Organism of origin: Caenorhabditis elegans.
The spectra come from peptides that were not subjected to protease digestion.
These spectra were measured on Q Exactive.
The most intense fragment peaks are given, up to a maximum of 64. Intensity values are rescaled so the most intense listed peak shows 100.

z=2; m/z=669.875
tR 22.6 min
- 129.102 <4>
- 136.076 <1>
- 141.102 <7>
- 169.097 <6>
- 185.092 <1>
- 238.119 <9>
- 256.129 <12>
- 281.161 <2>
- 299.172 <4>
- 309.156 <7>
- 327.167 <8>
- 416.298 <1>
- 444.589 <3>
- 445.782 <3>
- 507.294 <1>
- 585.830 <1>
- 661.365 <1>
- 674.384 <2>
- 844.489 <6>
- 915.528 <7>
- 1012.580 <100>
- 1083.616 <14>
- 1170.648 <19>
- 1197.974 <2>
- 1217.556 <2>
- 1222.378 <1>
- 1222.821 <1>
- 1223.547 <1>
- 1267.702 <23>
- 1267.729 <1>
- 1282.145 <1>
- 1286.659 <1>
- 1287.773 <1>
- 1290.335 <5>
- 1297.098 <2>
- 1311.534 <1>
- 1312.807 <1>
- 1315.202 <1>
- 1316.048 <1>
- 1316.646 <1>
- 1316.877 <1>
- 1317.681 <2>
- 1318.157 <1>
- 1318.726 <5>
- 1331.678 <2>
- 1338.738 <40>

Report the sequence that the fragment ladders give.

Neutral mass 1337.735 Da (precursor m/z 669.875, 2+).

Reading from the C-terminal end, the y series starts at water plus a proton (19.018):
y? 416.298: +397.280 = an open gap
y? 674.384: +258.086 = a mass that would fit E + E
y? 844.489: +170.105 = a mass that would fit A + V, or G + L/I
y? 915.528: +71.039 = A
y? 1012.580: +97.052 = P
y? 1083.616: +71.036 = A
y? 1170.648: +87.032 = S
y? 1267.702: +97.054 = P
Remaining mass between the last y ion and MH+: 71.04 = A

b ladder as read from the N-terminus, with a proton (1.007) as the base:
b2 169.097: +168.090 = a mass that would fit A + P
b3 256.129: +87.032 = S
b4 327.167: +71.038 = A

Reading, N- to C-terminus: APSAPA[gap 170.105][gap 258.086][gap 397.280] (unresolved stretches are given as masses).

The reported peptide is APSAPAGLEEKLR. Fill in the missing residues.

- GL: calculated 170.106, observed 170.105
- EE: calculated 258.085, observed 258.086
- KLR: calculated 397.280, observed 397.280
Its calculated mass is 1337.730 Da, and the precursor gives 1337.735.

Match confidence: high, 99%
Annotation: a2 at 141.102 | b2 at 169.097 | PS internal at 185.092 | b3-H2O at 238.119 | b3 at 256.129 | a4 at 299.172 | b4-H2O at 309.156 | b4 at 327.167 | y3 at 416.298 | y11++ at 585.830 | precursor-NH3++ at 661.365 | y5 at 674.384 | y7 at 844.489 | y8 at 915.528 | y9 at 1012.580 | y10 at 1083.616 | y11 at 1170.648 | y12 at 1267.702 | precursor at 1338.738